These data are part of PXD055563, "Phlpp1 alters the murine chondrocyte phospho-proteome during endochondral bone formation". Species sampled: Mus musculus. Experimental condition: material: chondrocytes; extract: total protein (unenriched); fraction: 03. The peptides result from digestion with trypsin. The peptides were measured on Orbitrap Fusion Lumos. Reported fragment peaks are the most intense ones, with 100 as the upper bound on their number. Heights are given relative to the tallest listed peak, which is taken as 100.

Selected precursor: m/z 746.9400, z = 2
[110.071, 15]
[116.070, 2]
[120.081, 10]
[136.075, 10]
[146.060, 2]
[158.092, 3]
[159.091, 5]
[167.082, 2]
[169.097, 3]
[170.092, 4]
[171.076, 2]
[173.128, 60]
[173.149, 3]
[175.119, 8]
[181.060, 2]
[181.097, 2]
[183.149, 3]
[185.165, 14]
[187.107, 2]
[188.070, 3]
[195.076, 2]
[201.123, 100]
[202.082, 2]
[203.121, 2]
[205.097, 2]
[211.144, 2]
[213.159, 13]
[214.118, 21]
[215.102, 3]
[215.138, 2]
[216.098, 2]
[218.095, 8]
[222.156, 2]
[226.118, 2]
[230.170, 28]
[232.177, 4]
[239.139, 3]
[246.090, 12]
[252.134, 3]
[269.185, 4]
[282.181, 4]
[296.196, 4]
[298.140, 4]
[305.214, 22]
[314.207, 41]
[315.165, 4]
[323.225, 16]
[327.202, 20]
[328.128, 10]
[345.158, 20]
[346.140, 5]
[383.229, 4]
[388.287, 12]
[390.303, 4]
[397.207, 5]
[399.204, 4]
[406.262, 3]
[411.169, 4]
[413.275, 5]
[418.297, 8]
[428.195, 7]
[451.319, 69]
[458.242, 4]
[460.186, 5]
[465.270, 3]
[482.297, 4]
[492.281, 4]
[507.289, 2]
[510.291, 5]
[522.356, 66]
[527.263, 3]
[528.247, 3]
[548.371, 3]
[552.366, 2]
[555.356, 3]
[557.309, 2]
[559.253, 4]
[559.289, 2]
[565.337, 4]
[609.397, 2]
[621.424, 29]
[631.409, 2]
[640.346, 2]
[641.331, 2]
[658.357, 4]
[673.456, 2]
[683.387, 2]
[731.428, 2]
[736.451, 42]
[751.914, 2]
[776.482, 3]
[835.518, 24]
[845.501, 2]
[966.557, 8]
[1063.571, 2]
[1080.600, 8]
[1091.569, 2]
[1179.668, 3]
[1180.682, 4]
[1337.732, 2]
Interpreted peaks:
a2: 173.128
internal VI-CO: 185.165
internal VD-CO: 187.107
b2: 201.123
internal VI: 213.159
internal VN: 214.118
internal VD: 215.102
internal NM-CO: 218.095
internal NM: 246.090
b3-H2O: 296.196
whole tag: 305.214
b3: 314.207
internal IVN: 327.202
internal VNM: 345.158
internal MVD: 346.140
b4: 413.275
y1: 451.319
internal IVNM: 458.242
internal NMVD: 460.186
b5-NH3: 510.291
y2: 522.356
y3: 621.424
b6-H2O: 640.346
b6-NH3: 641.331
b6: 658.357
y4: 736.451
y5: 835.518
y6: 966.557
y7-NH3: 1063.571
y7: 1080.600
y8: 1179.668
y8 13C: 1180.682
Match: TVIVNMVDVAK[+304.2071]
Confidence: 99%
Modifications: a TMTpro tag on K11; Calculated mass: 1491.8655 Da; Matched intensity: 69%; Cleavages seen: 9 of 10; From protein: Eukaryotic translation initiation factor 5 (Eif5, P59325); Observed mass: 1491.865 Da